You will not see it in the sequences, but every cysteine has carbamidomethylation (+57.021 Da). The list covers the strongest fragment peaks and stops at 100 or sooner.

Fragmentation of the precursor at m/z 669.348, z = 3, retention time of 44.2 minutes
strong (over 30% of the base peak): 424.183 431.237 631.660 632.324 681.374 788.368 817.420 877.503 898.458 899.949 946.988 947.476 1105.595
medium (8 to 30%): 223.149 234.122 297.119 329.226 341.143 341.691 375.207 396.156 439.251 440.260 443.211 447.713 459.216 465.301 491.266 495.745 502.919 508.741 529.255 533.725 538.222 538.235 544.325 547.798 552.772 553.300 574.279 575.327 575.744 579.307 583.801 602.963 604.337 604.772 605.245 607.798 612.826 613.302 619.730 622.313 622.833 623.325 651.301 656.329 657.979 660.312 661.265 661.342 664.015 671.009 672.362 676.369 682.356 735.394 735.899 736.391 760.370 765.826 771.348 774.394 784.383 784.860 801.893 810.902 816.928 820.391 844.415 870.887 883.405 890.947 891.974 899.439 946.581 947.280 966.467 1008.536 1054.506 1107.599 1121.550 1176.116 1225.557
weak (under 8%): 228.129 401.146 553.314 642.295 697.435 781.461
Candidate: IPYYNIHPMPVHLQQR
Estimated confidence: 98%
Calculated mass: 2005.0356 Da
Intensity explained: 37%
Bond coverage: 10 of 15
Protein: GDH/6PGL endoplasmic bifunctional protein (H6PD, O95479)
Position in protein: 646-661
Taxon: Homo sapiens
Stretches of unproven order: N5-H7, P10-V11, Q14-R16
Peaks accounted for:
877.503 y7
631.660 y15(3+)
946.988 y15(2+)
1105.595 y9
898.458 y14(2+)
788.368 int PYYNIH
431.237 y3
681.374 y5
553.300 y9(2+)
439.251 y7(2+)
816.928 y13(2+)
544.325 y4
1008.536 y8
575.327 int PVHLQ
735.899 y12(2+)+i
735.394 y12(2+)

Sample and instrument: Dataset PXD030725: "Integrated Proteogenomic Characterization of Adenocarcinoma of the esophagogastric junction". Origin (species): Homo sapiens. Sample details: material: esophagogastric junction tissue. The protease here was trypsin. Data acquired on autoflex.